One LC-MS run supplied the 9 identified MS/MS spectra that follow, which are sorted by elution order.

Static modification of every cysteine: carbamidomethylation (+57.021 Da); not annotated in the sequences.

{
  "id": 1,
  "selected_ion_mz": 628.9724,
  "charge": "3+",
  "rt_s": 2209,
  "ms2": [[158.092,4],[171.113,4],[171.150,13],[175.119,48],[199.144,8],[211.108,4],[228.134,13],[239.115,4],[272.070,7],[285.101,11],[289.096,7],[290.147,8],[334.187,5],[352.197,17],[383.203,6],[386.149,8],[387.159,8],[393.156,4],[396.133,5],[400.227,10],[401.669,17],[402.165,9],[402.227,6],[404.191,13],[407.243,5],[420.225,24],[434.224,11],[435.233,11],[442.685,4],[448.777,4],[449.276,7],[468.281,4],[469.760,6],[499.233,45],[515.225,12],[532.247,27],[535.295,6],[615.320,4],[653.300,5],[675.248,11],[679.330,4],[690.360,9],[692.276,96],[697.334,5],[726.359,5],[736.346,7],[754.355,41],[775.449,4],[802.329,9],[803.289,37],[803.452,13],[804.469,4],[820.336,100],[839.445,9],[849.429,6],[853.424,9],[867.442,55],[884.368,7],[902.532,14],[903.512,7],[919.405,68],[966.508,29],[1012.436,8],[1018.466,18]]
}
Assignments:
175.119 y(1)
290.147 y(2)
404.191 y(3)
532.247 y(4)
692.276 y(5)
820.336 y(6)
919.405 y(7)
1018.466 y(8)
352.197 b(3)
499.233 b(4)
697.334 b(6)
754.355 b(7)
867.442 b(8)
434.224 b(8)++
966.508 b(9)
158.092 y(1)-NH3
387.159 y(3)-NH3
515.225 y(4)-NH3
675.248 y(5)-NH3
802.329 y(6)-H2O
401.669 y(6)-H2O++
334.187 b(3)-H2O
435.233 b(4)-CH4SO
690.360 b(7)-CH4SO
736.346 b(7)-H2O
849.429 b(8)-H2O
726.359 a(7)
839.445 a(8)
171.113 internal GI
171.150 internal VV-CO
199.144 internal VV
228.134 internal VQ
239.115 internal TH
285.101 internal HM(+15.99)
289.096 internal QC
386.149 internal THM(+15.99)
468.281 internal PTGIV
Leading candidate: ITHM(+15.99)PTGIVVQCQNDR (firm)
Intensity explained: 77% | Source protein: Peptide chain release factor 2 (prfB, Q1LPK4)

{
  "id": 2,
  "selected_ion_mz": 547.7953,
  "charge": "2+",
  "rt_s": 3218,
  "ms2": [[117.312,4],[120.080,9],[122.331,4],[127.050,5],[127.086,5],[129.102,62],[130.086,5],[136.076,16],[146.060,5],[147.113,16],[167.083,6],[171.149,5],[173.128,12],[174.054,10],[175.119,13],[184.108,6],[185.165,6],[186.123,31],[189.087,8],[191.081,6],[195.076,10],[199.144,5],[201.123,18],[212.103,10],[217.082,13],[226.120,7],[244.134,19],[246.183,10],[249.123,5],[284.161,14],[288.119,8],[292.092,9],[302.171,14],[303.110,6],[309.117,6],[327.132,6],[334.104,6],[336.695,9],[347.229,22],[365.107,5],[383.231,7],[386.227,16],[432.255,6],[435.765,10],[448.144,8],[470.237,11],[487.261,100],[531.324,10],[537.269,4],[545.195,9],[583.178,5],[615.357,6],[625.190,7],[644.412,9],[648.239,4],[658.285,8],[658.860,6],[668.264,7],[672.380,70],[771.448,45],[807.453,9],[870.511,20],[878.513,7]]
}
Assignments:
175.119 y(1)
432.255 y(4)
531.324 y(5)
644.412 y(6)
878.513 y(8)
217.082 b(2)
288.119 b(3)
189.087 a(2)
136.076 immonium Y
Leading candidate: SEAYIVSAVR (good)
Intensity explained: 11% | Source protein: Acetyl-CoA acetyltransferase (Rmet_5432, Q1LC35)

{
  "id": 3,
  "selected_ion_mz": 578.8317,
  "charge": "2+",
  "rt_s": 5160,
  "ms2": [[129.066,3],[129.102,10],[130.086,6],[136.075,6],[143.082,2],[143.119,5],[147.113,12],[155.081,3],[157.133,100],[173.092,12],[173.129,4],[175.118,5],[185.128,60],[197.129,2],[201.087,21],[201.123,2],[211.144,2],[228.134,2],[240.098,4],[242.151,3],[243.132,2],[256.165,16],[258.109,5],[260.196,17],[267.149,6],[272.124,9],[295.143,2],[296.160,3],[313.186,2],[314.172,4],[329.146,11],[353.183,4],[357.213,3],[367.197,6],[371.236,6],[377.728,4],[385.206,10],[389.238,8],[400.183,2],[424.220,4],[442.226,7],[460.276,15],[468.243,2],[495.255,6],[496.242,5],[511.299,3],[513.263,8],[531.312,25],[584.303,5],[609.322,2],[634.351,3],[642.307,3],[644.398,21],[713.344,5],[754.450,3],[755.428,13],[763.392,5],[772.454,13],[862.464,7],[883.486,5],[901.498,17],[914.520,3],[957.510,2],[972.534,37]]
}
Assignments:
147.113 y(1)
260.196 y(2)
389.238 y(3)
460.276 y(4)
531.312 y(5)
644.398 y(6)
772.454 y(7)
901.498 y(8)
972.534 y(9)
185.128 b(2)
256.165 b(3)
385.206 b(4)
513.263 b(5)
129.102 y(1)-H2O
130.086 y(1)-NH3
754.450 y(7)-H2O
755.428 y(7)-NH3
377.728 y(7)-H2O++
883.486 y(8)-H2O
367.197 b(4)-H2O
495.255 b(5)-H2O
496.242 b(5)-NH3
609.322 b(6)-NH3
157.133 a(2)
357.213 a(4)
143.082 internal AA
173.092 internal AE-CO
201.087 internal AE
240.098 internal EQ-H2O
242.151 internal QL
243.132 internal EL
258.109 internal EQ
272.124 internal AAE
296.160 internal LAE-H2O
313.186 internal QLA
314.172 internal LAE
329.146 internal AEQ
442.226 internal LAEQ
Leading candidate: ALAEQLAAELK (firm)
Intensity explained: 84% | Source protein: Extra-cytoplasmic solute receptor (Bug) (bug, Q1LEW2)

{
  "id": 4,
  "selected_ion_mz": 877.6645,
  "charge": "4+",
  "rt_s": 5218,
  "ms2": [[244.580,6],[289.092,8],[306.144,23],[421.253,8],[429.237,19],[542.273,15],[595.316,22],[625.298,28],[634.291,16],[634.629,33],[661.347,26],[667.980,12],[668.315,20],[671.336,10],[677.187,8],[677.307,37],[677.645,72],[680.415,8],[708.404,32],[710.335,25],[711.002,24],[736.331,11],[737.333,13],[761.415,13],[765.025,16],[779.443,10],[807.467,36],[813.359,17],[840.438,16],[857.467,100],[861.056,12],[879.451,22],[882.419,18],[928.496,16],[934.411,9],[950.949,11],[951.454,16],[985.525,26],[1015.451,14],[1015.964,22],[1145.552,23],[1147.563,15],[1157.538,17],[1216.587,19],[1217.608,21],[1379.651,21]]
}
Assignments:
661.347 y(6)
857.467 y(8)
429.237 y(8)++
928.496 y(9)
985.525 y(10)
1145.552 y(11)
1216.587 y(12)
1379.651 y(13)
667.980 y(19)+++
306.144 b(3)
542.273 b(5)
840.438 b(8)
1157.538 b(11)
882.419 b(17)++
950.949 b(18)++
634.291 b(18)+++
1015.451 b(19)++
677.307 b(19)+++
710.335 b(20)+++
634.629 b(18)+++ isotope
668.315 y(19)+++ isotope
677.645 b(19)+++ isotope
951.454 b(18)++ isotope
Leading candidate: TGFVHQAVMADHPDLSGHEVYACGAPVMVNAAR (good)
Intensity explained: 61% | Source protein: Ferredoxin:Oxidoreductase FAD/NAD(P)-binding:Oxidoreductase FAD-binding region (Rmet_2861, Q1LJE2)

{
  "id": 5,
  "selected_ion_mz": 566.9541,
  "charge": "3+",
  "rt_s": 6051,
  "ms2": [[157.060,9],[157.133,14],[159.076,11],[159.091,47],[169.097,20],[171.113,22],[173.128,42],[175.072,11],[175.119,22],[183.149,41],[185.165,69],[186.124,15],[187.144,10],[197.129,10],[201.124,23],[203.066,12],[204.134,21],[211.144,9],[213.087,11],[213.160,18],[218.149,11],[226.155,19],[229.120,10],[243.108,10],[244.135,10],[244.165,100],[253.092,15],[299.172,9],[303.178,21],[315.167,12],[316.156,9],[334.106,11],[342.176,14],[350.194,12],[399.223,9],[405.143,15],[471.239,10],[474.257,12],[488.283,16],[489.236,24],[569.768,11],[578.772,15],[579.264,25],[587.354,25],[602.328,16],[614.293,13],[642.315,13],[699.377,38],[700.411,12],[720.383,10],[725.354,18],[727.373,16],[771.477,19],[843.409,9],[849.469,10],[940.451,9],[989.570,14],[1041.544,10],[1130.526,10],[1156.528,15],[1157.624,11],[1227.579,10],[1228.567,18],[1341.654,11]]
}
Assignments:
175.119 y(1)
303.178 y(3)
602.328 y(6)
699.377 y(7)
350.194 y(7)++
201.124 b(2)
725.354 b(7)-H2O
173.128 a(2)
159.091 immonium W
Leading candidate: TVDLEQGAWPLADAGR (good)
Intensity explained: 21% | Source protein: Class I SAM-dependent methyltransferase (Rmet_1067, Q1LPH3)

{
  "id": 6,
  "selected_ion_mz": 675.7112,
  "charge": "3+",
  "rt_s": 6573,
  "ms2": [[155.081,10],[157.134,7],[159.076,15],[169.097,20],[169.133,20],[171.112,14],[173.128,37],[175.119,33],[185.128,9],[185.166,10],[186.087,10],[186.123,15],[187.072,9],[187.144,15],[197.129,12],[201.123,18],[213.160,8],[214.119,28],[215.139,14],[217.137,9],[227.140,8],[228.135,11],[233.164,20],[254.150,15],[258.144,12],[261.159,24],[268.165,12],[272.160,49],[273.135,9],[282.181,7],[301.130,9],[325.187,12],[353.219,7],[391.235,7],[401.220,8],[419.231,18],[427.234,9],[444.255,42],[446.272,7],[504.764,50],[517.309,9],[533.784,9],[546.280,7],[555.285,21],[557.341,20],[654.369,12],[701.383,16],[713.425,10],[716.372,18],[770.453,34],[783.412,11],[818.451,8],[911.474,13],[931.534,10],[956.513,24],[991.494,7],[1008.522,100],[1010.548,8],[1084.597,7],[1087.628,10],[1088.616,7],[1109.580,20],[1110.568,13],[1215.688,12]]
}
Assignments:
175.119 y(1)
446.272 y(4)
517.309 y(5)
654.369 y(6)
783.412 y(7)
911.474 y(9)
1008.522 y(10)
504.764 y(10)++
1109.580 y(11)
555.285 y(11)++
159.076 b(2)
272.160 b(3)
419.231 b(4)
991.494 y(10)-NH3
546.280 y(11)-H2O++
254.150 b(3)-H2O
401.220 b(4)-H2O
391.235 a(4)
Leading candidate: SAIFIVATLTPGAEHAATVR (firm)
Intensity explained: 38% | Source protein: Dyp-type peroxidase (Rmet_5572, Q1LBP5)
Probably mixed in: TVGIMLEPVQGEGGVIPATR/3 at m/z 675.36, with b(2) 201.123, b(3) 258.144, y(4) 444.255, y(5) 557.341, y(8) 770.453, y(10) 956.513

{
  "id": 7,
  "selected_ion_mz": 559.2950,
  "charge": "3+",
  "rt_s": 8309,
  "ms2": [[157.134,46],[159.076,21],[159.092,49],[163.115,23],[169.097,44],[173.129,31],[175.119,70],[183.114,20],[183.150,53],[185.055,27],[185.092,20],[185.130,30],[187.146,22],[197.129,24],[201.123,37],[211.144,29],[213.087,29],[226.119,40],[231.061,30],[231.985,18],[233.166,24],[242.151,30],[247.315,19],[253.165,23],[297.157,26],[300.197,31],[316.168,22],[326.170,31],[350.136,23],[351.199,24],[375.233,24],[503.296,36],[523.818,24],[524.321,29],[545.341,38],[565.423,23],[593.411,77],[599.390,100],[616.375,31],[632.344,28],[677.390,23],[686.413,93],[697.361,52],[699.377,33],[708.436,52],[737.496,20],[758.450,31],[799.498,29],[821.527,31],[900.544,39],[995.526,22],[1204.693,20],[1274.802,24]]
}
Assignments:
175.119 y(1)
599.390 y(5)
300.197 y(5)++
686.413 y(6)
799.498 y(7)
900.544 y(8)
231.061 b(2)
350.136 a(3)
Leading candidate: DDFMGPLTISPTLIR (good)
Intensity explained: 23% | Source protein: Peptidase M20 dimerisation domain-containing protein (Rmet_4890, Q1LDM4)
Probably mixed in: KVGWDLYSLLQISR/3 at m/z 559.98, with y(3) 375.233, y(4) 503.296, y(5) 616.375, b(6) 699.377

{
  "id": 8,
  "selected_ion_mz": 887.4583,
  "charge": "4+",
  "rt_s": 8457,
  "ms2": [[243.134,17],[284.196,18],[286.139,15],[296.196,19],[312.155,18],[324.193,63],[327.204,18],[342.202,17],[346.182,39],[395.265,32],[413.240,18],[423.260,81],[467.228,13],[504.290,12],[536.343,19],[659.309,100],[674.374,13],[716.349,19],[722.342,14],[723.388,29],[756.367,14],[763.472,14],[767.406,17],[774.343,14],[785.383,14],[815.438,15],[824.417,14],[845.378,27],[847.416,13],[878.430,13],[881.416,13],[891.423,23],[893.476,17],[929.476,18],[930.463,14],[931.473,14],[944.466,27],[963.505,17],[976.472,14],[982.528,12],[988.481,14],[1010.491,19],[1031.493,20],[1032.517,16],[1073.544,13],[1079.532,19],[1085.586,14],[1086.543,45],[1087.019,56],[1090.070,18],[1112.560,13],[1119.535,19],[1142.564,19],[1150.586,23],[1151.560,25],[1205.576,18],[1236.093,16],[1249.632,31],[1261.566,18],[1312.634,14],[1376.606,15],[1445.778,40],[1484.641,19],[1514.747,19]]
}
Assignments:
346.182 y(3)
659.309 y(6)
774.343 y(7)
845.378 y(8)
1484.641 y(15)
891.423 y(18)++
1086.543 y(22)++
1236.093 y(25)++
824.417 y(25)+++
324.193 b(3)
423.260 b(4)
536.343 b(5)
763.472 b(7)
963.505 b(30)+++
296.196 a(3)
395.265 a(4)
284.196 internal VLA
286.139 internal VAD
327.204 internal VLN
504.290 internal PGHVL
Leading candidate: (-17.03)-QIVVLNIGANAGLEPGHVLALSSDGGHVADPTDGNR (good)
Intensity explained: 43% | Source protein: LysM domain-containing protein (Rmet_3566, Q1LHD8)

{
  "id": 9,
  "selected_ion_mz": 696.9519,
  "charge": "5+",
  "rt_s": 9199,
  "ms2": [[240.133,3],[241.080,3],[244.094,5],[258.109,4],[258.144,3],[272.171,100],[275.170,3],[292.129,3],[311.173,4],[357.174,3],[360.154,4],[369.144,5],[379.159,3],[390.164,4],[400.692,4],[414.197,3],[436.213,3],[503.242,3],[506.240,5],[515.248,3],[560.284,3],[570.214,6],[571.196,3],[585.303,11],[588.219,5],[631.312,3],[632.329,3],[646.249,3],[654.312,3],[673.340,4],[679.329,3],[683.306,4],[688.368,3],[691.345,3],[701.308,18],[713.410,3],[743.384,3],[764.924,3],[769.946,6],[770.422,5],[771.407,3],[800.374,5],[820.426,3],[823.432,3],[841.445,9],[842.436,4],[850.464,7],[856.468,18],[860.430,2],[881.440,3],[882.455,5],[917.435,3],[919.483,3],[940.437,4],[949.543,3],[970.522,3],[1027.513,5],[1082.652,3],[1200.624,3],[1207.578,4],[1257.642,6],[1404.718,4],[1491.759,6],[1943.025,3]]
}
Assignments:
272.171 y(2)
631.312 y(5)
856.468 y(7)
1082.652 y(9)
764.924 y(13)++
258.109 b(2)
588.219 b(5)
701.308 b(6)
800.374 b(7)
241.080 b(2)-NH3
369.144 b(3)-NH3
570.214 b(5)-H2O
571.196 b(5)-NH3
683.306 b(6)-H2O
940.437 b(9)-H2O
240.133 internal VAS-H2O
244.094 internal QD
258.144 internal VAS
292.129 internal AYG
357.174 internal IQD
360.154 internal PFD
379.159 internal SAYG
390.164 internal PEY
414.197 internal GIQD
585.303 internal PKPFD
Leading candidate: QEQSDIVASAYGIQDLSFGPEYLIPKPFDPR (good)
Intensity explained: 60% | Source protein: Fused malic enzyme oxidoreductase phosphotransacetylase (maeB1, Q1LIV8)

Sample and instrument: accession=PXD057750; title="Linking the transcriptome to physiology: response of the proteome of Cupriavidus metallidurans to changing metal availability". Material from Cupriavidus metallidurans CH34 was analysed. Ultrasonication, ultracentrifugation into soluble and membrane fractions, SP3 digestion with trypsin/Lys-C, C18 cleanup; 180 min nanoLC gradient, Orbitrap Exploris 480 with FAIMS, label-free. The sample: medium: Tris-buffered mineral salt medium with sodium gluconate. The proteins were cleaved with trypsin. Setup: Orbitrap Exploris 480, HCD.